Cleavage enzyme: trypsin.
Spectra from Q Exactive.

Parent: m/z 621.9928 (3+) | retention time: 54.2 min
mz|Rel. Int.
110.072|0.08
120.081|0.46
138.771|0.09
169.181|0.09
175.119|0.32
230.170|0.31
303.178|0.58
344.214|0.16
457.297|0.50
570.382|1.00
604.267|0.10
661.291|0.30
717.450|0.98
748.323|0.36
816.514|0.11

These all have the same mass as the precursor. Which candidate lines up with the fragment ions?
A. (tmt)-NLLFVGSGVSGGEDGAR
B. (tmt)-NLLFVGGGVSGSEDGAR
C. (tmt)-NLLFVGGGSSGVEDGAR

Option: A; peptide: (tmt)-NLLFVGSGVSGGEDGAR.

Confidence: almost certain
Matched peaks: 120.081 = immonium F; 175.119 = y1; 230.170 = tag ion; 303.178 = y3; 344.214 = b1; 457.297 = b2; 570.382 = b3; 604.267 = y6; 661.291 = y7; 717.450 = b4; 748.323 = y8; 816.514 = b5